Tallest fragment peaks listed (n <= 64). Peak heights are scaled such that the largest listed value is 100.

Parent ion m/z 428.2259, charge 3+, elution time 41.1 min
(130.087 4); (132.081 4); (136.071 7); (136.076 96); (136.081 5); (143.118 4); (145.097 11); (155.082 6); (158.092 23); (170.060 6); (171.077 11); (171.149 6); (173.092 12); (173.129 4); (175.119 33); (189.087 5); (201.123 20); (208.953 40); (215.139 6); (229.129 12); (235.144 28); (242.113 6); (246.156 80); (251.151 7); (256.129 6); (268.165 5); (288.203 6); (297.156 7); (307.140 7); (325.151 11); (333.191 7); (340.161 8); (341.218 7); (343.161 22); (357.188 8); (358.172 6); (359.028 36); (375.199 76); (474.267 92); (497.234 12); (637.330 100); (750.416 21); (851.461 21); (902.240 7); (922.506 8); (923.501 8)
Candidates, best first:
1. ATSTATLYVEAR (confidence 0.99)
Chemical formula: C55H91N15O20
Calculated mass: 1281.6565 Da
Bonds covered: 9 of 11
Protein match: Titin (Ttn, A2ASS6)
Neutral mass: 1281.656 Da
Peak labels:
136.076 → Y immonium
145.097 → a2
155.082 → b2-H2O
158.092 → y1-NH3
171.077 → TS-H2O internal
173.092 → b2
175.119 → y1
189.087 → TS internal
215.139 → TL internal
229.129 → y2-NH3
242.113 → b3-H2O
246.156 → y2
343.161 → b4-H2O
357.188 → y3-H2O
358.172 → y3-NH3
375.199 → y3
474.267 → y4
637.330 → y5
750.416 → y6
851.461 → y7
922.506 → y8
923.501 → y8 13C

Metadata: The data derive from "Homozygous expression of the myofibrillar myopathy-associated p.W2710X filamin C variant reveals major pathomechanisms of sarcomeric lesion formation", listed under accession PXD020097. Sample origin: Mus musculus. Sample conditions: material: soleus muscle fiber sarcoplasm, laser-microdissected; extract: tryptic digest. The sample was digested using trypsin. The spectra were recorded on Q Exactive.